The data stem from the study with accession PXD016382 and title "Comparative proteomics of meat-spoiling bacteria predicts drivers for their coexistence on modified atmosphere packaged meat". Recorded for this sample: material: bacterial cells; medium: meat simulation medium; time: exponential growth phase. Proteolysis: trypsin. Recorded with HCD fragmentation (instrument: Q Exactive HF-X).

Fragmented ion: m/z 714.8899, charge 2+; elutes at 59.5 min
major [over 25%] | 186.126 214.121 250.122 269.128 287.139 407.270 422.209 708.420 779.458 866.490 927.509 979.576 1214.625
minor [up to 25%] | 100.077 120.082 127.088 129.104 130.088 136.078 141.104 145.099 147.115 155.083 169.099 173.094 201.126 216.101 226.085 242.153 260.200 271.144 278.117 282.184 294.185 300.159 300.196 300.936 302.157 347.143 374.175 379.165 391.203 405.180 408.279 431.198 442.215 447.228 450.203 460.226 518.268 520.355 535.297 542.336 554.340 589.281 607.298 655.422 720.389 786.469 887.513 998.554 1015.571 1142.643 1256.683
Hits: {"ATNYLSAGMIFLK": "99%"}
Monoisotopic mass: 1427.7483 Da
Cleavages seen: 10 of 12
Neutral mass: 1427.765 Da
Ion assignments: {"Imm-F": 120.082, "y1-H2O": 129.104, "y1-NH3": 130.088, "Imm-Y": 136.078, "a2": 145.099, "y1": 147.115, "b2-H2O": 155.083, "b2": 173.094, "LS internal": 201.126, "TN internal": 216.101, "NY-CO internal": 250.122, "y2": 260.200, "b3-H2O": 269.128, "NY internal": 278.117, "b3": 287.139, "GMI internal": 302.157, "SAGM internal": 347.143, "TNY internal": 379.165, "NYL internal": 391.203, "y3": 407.270, "a4": 422.209, "b4": 450.203, "y4": 520.355, "y6": 708.420, "y7": 779.458, "y8": 866.490, "y9": 979.576, "y10": 1142.643, "y11": 1256.683}